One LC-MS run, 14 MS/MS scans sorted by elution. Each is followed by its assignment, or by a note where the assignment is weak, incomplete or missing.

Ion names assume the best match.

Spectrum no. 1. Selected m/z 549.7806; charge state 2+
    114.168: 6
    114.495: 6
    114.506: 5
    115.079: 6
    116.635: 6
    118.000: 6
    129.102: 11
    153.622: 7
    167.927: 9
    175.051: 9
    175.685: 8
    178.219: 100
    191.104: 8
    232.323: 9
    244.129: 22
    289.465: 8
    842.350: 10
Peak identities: {"b2 +KD": 244.13}
Top candidate: KDIHEETAR
Posterior probability: 0.35
Precursor neutral mass: 1097.547 Da

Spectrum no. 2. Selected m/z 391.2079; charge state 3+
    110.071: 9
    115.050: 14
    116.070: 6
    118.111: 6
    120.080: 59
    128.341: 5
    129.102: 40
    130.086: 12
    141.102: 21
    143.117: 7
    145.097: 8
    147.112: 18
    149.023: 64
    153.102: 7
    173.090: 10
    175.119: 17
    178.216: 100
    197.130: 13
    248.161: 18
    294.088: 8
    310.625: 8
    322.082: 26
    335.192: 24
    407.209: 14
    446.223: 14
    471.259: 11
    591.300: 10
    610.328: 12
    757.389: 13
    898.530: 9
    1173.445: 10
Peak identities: {"y1 +K": 147.11, "y2 +T": 248.16, "y3 +S": 335.19, "y5 +FQ": 610.33, "y6 +F": 757.39, "b2 +AT": 173.09, "y1-H2O": 129.10, "y1-NH3": 130.09, "y2-NH3++": 116.07, "y4-NH3": 446.22, "a2": 145.10, "immonium F": 120.08}
Top candidate: ATK[GG]FFQSTK
Posterior probability: 0.95
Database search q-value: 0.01
Protein: Pre-mRNA-processing-splicing factor 8 (PRPF8, Q6P2Q9)
Precursor neutral mass: 1170.602 Da

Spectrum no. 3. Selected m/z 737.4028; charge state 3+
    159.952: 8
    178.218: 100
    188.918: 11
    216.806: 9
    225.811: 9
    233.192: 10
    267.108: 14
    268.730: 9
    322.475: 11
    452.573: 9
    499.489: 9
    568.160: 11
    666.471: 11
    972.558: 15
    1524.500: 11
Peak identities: {"y17++": 972.56, "b2 +EH": 267.11}
Top candidate: EHPTVVPSHKSPVLDTK[GG]PK
Posterior probability: 0.30
Other candidates: EHPTVVPSHK[GG]SPVLDTKPK - 0.20; EHPTVVPSHKSPVLDTKPK[GG] - 0.10
Precursor neutral mass: 2209.187 Da

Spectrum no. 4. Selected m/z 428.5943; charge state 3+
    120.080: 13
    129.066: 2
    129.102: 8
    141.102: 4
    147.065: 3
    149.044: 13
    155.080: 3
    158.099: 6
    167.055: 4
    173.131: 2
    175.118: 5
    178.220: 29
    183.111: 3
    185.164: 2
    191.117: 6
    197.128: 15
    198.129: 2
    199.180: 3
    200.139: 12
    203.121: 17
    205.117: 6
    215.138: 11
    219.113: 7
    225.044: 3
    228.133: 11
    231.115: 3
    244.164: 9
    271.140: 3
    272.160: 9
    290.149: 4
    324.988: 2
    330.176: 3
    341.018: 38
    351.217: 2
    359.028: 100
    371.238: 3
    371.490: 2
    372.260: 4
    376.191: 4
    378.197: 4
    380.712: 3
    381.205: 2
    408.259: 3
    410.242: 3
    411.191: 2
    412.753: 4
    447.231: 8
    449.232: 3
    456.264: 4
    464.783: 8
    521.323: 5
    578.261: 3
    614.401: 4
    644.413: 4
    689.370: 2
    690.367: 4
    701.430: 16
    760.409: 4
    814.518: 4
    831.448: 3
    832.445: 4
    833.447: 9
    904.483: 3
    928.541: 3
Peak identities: {"y2 +PK": 244.16, "y3 +K": 372.26, "y4 +K[GG]": 614.40, "y5 +S": 701.43, "y5++": 351.22, "y6 +I": 814.52, "y7 +N": 928.54, "y7++": 464.78, "y8++ +I": 521.32, "y1-H2O": 129.10, "y7-NH3++": 456.26, "a2": 215.14}
Top candidate: ELINISK[GG]KPK
Posterior probability: 0.90
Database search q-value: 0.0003
Protein: DNA-directed RNA polymerase II subunit RPB1 (POLR2A, P24928)
Precursor neutral mass: 1282.761 Da

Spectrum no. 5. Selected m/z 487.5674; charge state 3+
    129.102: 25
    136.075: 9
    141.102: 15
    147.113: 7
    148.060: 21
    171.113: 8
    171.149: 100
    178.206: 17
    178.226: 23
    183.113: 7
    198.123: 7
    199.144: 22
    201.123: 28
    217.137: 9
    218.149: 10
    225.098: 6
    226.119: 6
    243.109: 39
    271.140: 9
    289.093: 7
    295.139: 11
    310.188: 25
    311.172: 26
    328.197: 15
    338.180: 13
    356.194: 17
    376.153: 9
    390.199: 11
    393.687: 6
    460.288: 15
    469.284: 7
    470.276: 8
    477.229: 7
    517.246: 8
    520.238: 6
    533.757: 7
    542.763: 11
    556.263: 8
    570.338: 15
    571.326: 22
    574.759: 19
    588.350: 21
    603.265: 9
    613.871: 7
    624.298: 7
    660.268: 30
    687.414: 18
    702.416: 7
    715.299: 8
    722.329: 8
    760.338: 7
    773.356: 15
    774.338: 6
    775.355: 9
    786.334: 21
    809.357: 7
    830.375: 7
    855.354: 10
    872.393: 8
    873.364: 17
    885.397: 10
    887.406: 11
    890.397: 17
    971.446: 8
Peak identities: {"y1 +E": 148.06, "y2 +K[GG]": 390.20, "y3 +S": 477.23, "y7": 887.41, "b2 +VV": 199.14, "a2": 171.15}
Top candidate: VVDLM[Oxidation]AHMASK[GG]E
Posterior probability: 0.75
Other candidates: VVDLMAHM[Oxidation]ASK[GG]E - 0.15
Protein: Glyceraldehyde-3-phosphate dehydrogenase (GAPDH, P04406)
Precursor neutral mass: 1459.680 Da

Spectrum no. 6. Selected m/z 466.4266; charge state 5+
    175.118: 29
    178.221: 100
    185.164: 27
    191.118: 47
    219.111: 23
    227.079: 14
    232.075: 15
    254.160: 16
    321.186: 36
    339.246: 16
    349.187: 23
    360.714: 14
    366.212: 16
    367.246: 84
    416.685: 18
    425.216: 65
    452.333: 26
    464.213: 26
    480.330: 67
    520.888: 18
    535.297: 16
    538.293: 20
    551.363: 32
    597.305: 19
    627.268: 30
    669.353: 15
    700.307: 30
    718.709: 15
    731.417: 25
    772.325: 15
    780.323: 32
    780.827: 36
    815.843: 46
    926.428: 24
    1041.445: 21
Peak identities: {"y1 +R": 175.12, "y3 +SS": 349.19, "y4 +D": 464.21, "y5 +Y": 627.27, "y7 +GK[GG]": 926.43, "y8 +D": 1041.45, "y11++ +DDK": 700.31, "y12++ +C[Carbamidomethyl]": 780.32, "y13++ +A": 815.84, "b2 +RP": 254.16, "b3 +L": 367.25, "b4 +L": 480.33, "b5 +A": 551.36, "a3": 339.25, "a4": 452.33, "int(AF-CO)": 191.12, "int(AF)": 219.11, "int(AC[Carbamidomethyl])": 232.08, "y12++ 13C": 780.83}
Top candidate: RPLLAFAC[Carbamidomethyl]DDKDGK[GG]YDSSR
Posterior probability: 0.98
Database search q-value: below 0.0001
Protein: THO complex subunit 3 (THOC3, Q96J01)
Precursor neutral mass: 2327.097 Da

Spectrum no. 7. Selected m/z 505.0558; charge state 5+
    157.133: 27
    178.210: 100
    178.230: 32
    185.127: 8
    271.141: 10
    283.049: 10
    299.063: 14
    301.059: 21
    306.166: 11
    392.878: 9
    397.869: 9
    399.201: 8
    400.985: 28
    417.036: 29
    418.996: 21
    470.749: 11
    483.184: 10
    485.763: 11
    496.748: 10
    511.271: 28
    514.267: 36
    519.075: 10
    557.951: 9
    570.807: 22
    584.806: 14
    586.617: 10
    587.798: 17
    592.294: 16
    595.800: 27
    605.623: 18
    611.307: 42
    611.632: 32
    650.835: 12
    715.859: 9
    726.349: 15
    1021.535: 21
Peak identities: {"y7++": 470.75, "y8++ +S": 514.27, "y9++ +Y": 595.80, "b9": 1021.54, "b9++": 511.27, "b10++ +F": 584.81}
Top candidate: IKEIHDGLDFYYSSKQHAQK[GG]
Posterior probability: 0.50
Other candidates: IKEIHDGLDFYYSSK[GG]QHAQK - 0.35
Protein: 60S ribosomal export protein NMD3 (NMD3, Q96D46)
Precursor neutral mass: 2520.243 Da

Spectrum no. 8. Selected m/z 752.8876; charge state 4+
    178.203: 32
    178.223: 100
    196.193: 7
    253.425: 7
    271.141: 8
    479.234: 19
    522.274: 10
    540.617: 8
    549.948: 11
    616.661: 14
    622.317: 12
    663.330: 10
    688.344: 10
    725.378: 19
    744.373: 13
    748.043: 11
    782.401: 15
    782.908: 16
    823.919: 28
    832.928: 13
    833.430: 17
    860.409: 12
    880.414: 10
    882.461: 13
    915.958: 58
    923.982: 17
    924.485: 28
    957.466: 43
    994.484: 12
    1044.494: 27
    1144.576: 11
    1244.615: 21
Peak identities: none
Top candidate: no peptide assigned
Precursor neutral mass: 3007.521 Da

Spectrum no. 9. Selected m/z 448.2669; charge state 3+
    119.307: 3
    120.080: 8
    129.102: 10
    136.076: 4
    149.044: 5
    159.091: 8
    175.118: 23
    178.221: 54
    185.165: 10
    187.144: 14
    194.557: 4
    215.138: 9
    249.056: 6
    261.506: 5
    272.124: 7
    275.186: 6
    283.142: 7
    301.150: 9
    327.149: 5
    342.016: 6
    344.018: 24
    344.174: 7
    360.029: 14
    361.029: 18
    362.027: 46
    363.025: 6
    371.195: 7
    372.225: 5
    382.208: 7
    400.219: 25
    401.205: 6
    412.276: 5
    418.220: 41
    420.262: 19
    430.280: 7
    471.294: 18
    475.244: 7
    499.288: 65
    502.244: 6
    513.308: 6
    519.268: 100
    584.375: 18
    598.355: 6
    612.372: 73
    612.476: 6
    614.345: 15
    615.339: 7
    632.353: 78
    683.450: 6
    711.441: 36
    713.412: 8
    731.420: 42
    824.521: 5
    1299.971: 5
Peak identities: none
Top candidate: no confident match
Precursor neutral mass: 1341.779 Da

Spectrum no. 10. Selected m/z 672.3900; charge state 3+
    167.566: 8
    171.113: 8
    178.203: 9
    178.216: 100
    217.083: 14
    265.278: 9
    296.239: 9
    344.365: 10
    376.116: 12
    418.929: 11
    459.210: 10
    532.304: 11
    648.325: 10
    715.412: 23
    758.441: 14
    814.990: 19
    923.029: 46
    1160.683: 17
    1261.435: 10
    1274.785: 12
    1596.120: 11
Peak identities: {"y5": 715.41, "y9": 1160.68, "y13++": 814.99, "y15++ +SE": 923.03, "b2 +AV": 171.11, "int(SELE)": 459.21}
Top candidate: AVSELELLGFIKPTK[GG]QK
Posterior probability: 0.80
Other candidates: AVSELELLGFIKPTKQK[GG] - 0.10
Protein: Origin recognition complex subunit 3 (ORC3, Q9UBD5)
Precursor neutral mass: 2014.148 Da

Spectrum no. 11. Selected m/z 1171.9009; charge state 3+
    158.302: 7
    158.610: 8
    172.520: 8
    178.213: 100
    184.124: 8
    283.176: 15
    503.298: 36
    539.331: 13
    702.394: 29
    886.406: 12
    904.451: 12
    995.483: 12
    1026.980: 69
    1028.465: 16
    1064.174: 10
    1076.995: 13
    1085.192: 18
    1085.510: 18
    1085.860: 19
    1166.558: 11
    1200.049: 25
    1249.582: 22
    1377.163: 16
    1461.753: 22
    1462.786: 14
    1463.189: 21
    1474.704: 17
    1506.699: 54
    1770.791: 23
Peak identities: {"y5": 539.33, "y6 +Y": 702.39, "y15": 1770.79, "y18++ +PGK": 1026.98, "b3 +FLK[GG]": 503.30, "b8": 904.45, "b13": 1461.75, "y11-H2O": 1249.58, "int(PGK)": 283.18}
Top candidate: FLK[GG]SGDAAIVDMVPGKPM[Oxidation]C[Carbamidomethyl]VESFSDYPPLGR
Posterior probability: 0.60
Precursor neutral mass: 3512.681 Da

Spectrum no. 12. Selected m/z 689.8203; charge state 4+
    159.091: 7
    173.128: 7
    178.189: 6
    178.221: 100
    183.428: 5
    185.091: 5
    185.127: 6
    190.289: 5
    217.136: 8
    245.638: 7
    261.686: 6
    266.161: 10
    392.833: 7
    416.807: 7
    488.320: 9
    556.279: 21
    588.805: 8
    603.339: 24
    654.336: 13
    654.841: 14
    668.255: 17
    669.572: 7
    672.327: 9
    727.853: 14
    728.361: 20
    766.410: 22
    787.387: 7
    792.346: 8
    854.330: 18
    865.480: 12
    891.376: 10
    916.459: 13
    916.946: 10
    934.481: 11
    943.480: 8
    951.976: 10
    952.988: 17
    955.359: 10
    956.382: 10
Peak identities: {"y5": 668.26, "y6 +W": 854.33, "y7 +T": 955.36, "b2 +HK": 266.16, "b9++": 556.28, "b11++ +PV": 654.34, "b12++ +M[Oxidation]": 727.85, "b16++": 951.98, "y7-CH4SO": 891.38, "immonium W": 159.09, "b11++ 13C": 654.84, "b12++ 13C": 728.36}
Top candidate: HKPFVSHFMPVM[Oxidation]FSLTWDM[Oxidation]AC[Carbamidomethyl]R
Posterior probability: 0.90
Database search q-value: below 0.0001
Protein: Elongation factor Tu, mitochondrial (TUFM, P49411)
Precursor neutral mass: 2755.252 Da

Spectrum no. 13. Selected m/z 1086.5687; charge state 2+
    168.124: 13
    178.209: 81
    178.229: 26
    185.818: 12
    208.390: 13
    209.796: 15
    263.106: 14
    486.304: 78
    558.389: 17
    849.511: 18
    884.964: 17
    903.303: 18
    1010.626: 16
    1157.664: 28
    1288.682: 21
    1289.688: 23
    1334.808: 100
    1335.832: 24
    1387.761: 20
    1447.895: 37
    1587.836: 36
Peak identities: {"y10": 1157.66, "y11 +M": 1288.68, "y12 +V": 1387.76, "y14 +AE": 1587.84, "y11 13C": 1289.69}
Top candidate: SGAAQGLAEVMAGLGVEK[GG]LEK
Posterior probability: 0.45
Other candidates: SGAAQGLAEVMAGLGVEKLEK[GG] - 0.15
Precursor neutral mass: 2171.123 Da

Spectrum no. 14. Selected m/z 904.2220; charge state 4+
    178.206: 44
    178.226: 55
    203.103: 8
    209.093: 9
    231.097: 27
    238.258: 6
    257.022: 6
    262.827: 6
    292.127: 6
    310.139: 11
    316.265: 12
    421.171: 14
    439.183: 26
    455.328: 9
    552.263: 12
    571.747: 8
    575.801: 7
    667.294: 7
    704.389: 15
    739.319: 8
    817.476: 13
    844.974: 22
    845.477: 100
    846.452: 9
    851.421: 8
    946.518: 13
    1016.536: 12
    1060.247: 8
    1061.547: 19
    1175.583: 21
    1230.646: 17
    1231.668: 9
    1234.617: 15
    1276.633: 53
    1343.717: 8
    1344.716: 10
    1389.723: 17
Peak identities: {"y5": 704.39, "y6 +L": 817.48, "y7 +E": 946.52, "y8 +D": 1061.55, "y9 +N": 1175.58, "y10 +T": 1276.63, "y11 +L": 1389.72, "y20++": 1230.65, "b2 +[Gln->pyro-Glu]-QP": 209.09, "b3 +T": 310.14, "b4 +E": 439.18, "b5 +L": 552.26, "b6 +D": 667.29, "b8 +AL": 851.42, "b3-H2O": 292.13, "b4-H2O": 421.17, "int(TT)": 203.10, "int(TE)": 231.10}
Top candidate: [Gln->pyro-Glu]-QPTELDALVFGHLYTILTTQLTNDELSEK[GG]VK
Posterior probability: 0.90
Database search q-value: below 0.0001
Protein: Metaxin-2 (MTX2, O75431)
Precursor neutral mass: 3612.859 Da

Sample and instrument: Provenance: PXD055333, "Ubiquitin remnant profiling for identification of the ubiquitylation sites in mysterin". Source organism: Homo sapiens. Recorded for this sample: strain: HEK293T; material: cells; genotype: mysterin RING finger mutant (H4014N) overexpression; extract: K-ε-GG ubiquitin remnant peptide enrichment. Digestion was done with trypsin. The spectra come from Orbitrap Fusion Lumos, and fragmentation was by HCD.